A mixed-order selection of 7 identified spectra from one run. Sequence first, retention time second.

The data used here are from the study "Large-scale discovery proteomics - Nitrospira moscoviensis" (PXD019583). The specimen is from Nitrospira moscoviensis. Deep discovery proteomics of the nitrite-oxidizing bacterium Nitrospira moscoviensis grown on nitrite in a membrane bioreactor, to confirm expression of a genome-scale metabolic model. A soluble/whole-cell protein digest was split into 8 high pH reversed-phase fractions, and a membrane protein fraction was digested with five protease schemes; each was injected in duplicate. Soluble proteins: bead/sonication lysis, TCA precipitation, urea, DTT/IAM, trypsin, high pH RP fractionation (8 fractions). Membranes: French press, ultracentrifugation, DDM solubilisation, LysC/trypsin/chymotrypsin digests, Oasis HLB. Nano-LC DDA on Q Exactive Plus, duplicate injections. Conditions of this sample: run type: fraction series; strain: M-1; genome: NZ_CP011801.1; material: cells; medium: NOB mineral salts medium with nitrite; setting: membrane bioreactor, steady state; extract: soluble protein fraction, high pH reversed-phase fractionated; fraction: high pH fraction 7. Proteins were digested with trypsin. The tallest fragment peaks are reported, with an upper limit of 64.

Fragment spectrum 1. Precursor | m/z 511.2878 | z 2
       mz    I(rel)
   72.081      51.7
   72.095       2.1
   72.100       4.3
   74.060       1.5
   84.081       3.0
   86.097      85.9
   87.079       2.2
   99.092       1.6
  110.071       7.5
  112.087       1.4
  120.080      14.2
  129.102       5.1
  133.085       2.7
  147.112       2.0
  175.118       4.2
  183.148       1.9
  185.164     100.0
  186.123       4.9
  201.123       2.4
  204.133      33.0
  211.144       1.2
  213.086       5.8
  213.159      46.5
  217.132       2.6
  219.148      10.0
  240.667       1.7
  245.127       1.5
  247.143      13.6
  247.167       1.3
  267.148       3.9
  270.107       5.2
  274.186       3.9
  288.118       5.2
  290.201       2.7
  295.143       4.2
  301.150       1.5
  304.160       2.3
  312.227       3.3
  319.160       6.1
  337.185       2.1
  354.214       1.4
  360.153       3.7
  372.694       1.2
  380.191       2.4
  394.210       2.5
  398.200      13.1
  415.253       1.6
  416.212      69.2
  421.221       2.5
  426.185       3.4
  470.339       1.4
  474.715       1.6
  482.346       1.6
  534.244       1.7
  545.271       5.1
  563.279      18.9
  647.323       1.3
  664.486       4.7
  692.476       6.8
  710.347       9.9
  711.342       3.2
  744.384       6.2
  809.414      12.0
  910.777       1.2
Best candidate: VIVFFPDGK
Estimated confidence: very strong
Interpreted peaks: {"y(1)": 147.112, "y(2)": 204.133, "y(3)": 319.160, "y(4)": 416.212, "y(5)": 563.279, "y(6)": 710.347, "y(7)": 809.414, "b(2)": 213.159, "b(3)": 312.227, "y(1)-H2O": 129.102, "y(2)-H2O": 186.123, "y(3)-H2O": 301.150, "y(4)-H2O": 398.200, "y(5)-H2O": 545.271, "a(2)": 185.164, "int. PD": 213.086, "int. FP-CO": 217.132, "int. VF-CO": 219.148, "int. FP": 245.127, "int. VF": 247.143, "int. FF-CO": 267.148, "int. PDG": 270.107, "int. FF": 295.143, "int. FPD": 360.153, "int. VFF": 394.210, "Imm-V": 72.081, "Imm-K-NH3": 84.081, "Imm-L/I": 86.097, "Imm-F": 120.080}
Retention time: 62.6 min

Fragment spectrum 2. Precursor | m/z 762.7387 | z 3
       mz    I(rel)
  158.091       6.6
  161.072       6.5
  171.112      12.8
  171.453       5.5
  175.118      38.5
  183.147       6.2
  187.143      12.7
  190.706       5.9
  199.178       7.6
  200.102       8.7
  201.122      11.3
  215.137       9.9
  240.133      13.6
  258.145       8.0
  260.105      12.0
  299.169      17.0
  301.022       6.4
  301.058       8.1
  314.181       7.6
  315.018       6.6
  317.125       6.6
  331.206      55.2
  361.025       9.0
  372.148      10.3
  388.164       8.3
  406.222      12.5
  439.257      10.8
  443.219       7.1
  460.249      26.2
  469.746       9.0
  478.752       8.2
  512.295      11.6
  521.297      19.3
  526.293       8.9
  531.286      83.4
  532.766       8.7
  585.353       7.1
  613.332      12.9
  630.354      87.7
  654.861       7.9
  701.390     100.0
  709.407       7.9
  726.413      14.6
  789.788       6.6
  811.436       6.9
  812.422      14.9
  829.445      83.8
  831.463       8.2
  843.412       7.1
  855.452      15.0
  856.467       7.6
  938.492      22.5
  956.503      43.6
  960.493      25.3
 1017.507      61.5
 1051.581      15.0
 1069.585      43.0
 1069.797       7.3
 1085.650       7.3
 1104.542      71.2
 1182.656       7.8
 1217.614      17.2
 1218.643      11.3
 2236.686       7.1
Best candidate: LGQGEKLETILSGMQAVAEGVR
Estimated confidence: very strong
Interpreted peaks: {"y(1)": 175.118, "y(3)": 331.206, "y(4)": 460.249, "y(5)": 531.286, "y(6)": 630.354, "y(7)": 701.390, "y(8)": 829.445, "y(9)": 960.493, "y(10)": 1017.507, "y(11)": 1104.542, "y(12)": 1217.614, "b(2)": 171.112, "b(3)": 299.169, "b(6)": 613.332, "b(7)": 726.413, "b(8)": 855.452, "b(9)": 956.503, "b(9) 2+": 478.752, "b(10)": 1069.585, "b(11)": 1182.656, "y(1)-NH3": 158.091, "y(3)-NH3": 314.181, "y(4)-NH3": 443.219, "y(8)-H2O": 811.436, "y(8)-NH3": 812.422, "y(8)-H2O 2+": 406.222, "b(9)-H2O": 938.492, "b(9)-H2O 2+": 469.746, "b(10)-H2O": 1051.581, "b(10)-H2O 2+": 526.293, "b(13)-H2O 2+": 654.861, "int. TI-CO": 187.143, "int. QA": 200.102, "int. LS": 201.122, "int. TI": 215.137, "int. EK-H2O": 240.133, "int. EK": 258.145, "int. MQ": 260.105, "int. GMQ": 317.125, "int. GQGE": 372.148, "int. GMQA": 388.164}
Retention time: 96.2 min

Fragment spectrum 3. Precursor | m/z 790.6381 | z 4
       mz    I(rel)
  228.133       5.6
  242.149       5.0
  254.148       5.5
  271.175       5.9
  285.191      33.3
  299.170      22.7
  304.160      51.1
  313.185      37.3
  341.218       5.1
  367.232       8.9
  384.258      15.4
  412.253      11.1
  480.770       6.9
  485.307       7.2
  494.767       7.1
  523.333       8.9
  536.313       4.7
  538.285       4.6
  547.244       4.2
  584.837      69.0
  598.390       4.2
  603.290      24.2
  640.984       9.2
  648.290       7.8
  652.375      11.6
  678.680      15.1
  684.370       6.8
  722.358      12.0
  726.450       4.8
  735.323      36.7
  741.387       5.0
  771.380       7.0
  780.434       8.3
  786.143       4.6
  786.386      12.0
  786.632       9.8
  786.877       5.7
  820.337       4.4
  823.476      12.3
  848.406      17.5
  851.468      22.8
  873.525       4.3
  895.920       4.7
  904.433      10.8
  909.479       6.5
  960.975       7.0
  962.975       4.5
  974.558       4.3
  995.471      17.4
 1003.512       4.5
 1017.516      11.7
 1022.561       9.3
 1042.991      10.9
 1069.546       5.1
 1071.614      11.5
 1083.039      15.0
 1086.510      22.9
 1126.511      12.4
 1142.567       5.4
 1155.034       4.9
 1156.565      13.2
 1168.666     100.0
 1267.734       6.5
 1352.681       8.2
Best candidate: RLPGVEQAHSC[+57.0215]FGRPDIIMFISTQDER
Estimated confidence: very strong
Interpreted peaks: {"y(2)": 304.160, "y(4)": 547.244, "y(5)": 648.290, "y(6)": 735.323, "y(7)": 848.406, "y(8)": 995.471, "y(9)": 1126.511, "y(11)": 1352.681, "y(16) 2+": 962.975, "y(17) 2+": 1042.991, "y(18) 2+": 1086.510, "y(19) 2+": 1155.034, "b(5)": 523.333, "b(6)": 652.375, "b(7)": 780.434, "b(8)": 851.468, "b(9) 2+": 494.767, "b(10) 2+": 538.285, "b(16) 2+": 904.433, "b(16) 3+": 603.290, "b(17) 2+": 960.975, "b(17) 3+": 640.984, "b(18) 2+": 1017.516, "b(18) 3+": 678.680, "b(19) 2+": 1083.039, "b(19) 3+": 722.358, "b(20) 2+": 1156.565, "b(20) 3+": 771.380, "b(16)-NH3 2+": 895.920, "a(8)": 823.476, "precursor-H2O 4+": 786.143, "precursor-NH3 4+": 786.386, "int. PGV": 254.148, "int. LPGV": 367.232, "precursor-NH3 4+ isotope": 786.632, "precursor-NH3 4+ 2nd isotope": 786.877}
Looks chimeric with: AGAIVPPTFGALGPAIK, charge 2, m/z 790.46; its peaks: b(4) 313.185, b(5) 412.253, y(5) 485.307, y(6) 598.390, y(8) 726.450, y(10) 974.558, y(11) 1071.614, y(12) 1168.666, y(13) 1267.734
Retention time: 78.4 min

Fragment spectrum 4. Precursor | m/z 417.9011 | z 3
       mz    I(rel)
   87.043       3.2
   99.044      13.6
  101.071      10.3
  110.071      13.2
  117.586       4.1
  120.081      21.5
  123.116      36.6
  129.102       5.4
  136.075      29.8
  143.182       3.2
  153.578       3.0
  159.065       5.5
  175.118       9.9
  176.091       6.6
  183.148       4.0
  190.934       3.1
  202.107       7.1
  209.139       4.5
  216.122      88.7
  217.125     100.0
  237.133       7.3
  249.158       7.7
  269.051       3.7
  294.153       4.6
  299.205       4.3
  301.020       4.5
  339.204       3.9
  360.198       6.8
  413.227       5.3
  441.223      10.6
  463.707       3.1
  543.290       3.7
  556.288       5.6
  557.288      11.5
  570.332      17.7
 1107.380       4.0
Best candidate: HVGFLQPLQGR
Estimated confidence: very strong
Interpreted peaks: {"y(1)": 175.118, "y(3)": 360.198, "y(5)": 570.332, "b(2)": 237.133, "b(3)": 294.153, "b(4)": 441.223, "a(2)": 209.139, "a(4)": 413.227, "int. LQP": 339.204, "Imm-Q": 101.071, "Imm-H": 110.071, "Imm-F": 120.081}
Retention time: 44.1 min

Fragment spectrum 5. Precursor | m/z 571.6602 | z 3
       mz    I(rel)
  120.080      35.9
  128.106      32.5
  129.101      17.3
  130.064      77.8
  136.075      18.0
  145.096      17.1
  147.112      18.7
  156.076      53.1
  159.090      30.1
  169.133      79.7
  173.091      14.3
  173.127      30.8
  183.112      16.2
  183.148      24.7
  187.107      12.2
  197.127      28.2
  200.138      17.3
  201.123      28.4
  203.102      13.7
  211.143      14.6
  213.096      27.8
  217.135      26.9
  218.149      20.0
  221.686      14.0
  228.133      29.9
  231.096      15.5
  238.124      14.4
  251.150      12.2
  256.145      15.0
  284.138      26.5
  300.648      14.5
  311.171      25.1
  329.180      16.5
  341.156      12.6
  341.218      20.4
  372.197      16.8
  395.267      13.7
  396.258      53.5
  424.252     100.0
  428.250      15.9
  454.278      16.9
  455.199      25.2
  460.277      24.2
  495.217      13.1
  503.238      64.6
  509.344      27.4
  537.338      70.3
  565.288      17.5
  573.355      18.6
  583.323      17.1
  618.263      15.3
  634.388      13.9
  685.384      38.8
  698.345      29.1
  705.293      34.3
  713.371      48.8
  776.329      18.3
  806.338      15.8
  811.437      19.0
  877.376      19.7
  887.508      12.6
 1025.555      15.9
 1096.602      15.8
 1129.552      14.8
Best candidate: RNTMPILSNILLEAK
Estimated confidence: very strong
Interpreted peaks: {"y(1)": 147.112, "y(2)": 218.149, "y(4)": 460.277, "y(5)": 573.355, "y(8)": 887.508, "b(3)": 372.197, "b(4)": 503.238, "b(5) 2+": 300.648, "b(6)": 713.371, "y(1)-H2O": 129.101, "y(2)-H2O": 200.138, "y(2)-NH3": 201.123, "y(3)-H2O": 329.180}
Looks chimeric with: VTEADVATILDEHIGK, charge 3, m/z 570.97; its peaks: y(4) 454.278, y(6) 698.345, y(9) 1025.555, y(10) 1096.602
Retention time: 77.7 min

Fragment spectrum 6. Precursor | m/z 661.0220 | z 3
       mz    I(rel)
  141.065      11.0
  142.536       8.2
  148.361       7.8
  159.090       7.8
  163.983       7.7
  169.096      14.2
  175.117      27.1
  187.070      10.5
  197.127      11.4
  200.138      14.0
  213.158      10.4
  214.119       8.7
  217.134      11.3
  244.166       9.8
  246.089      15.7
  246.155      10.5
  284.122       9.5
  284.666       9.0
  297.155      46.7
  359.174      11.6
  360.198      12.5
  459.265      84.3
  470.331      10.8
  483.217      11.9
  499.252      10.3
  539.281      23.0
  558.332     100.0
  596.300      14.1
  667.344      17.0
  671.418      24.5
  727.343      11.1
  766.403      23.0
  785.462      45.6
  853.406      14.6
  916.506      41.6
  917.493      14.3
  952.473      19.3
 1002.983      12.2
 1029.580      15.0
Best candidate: ADPAQLEQVLMNLVVNAR
Estimated confidence: very strong
Interpreted peaks: {"y(1)": 175.117, "y(2)": 246.155, "y(3)": 360.198, "y(4)": 459.265, "y(5)": 558.332, "y(6)": 671.418, "y(7)": 785.462, "y(8)": 916.506, "y(9)": 1029.580, "b(2)": 187.070, "b(3)": 284.122, "b(5)": 483.217, "b(6)": 596.300, "b(8)": 853.406, "b(9)": 952.473, "int. PA": 169.096, "int. VL": 213.158, "int. VN": 214.119, "int. MN": 246.089, "int. PAQ": 297.155, "int. LMN": 359.174, "int. QLEQ": 499.252, "int. PAQLE": 539.281}
Retention time: 105.3 min

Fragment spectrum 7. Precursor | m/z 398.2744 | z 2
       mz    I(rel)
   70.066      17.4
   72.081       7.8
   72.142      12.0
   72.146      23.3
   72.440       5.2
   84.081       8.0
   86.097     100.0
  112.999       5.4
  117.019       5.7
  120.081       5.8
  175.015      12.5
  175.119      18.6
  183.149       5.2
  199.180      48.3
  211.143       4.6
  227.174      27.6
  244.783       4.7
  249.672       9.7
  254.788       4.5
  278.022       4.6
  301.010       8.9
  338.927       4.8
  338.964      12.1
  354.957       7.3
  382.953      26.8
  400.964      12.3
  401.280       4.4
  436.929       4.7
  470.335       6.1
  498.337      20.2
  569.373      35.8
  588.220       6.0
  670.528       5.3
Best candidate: LLAPLIR
Estimated confidence: strong
Interpreted peaks: {"y(1)": 175.119, "y(3)": 401.280, "y(4)": 498.337, "y(4) 2+": 249.672, "y(5)": 569.373, "b(2)": 227.174, "a(2)": 199.180, "int. PL-CO": 183.149, "int. PL": 211.143, "Imm-P": 70.066, "Imm-L/I": 86.097}
Retention time: 46.2 min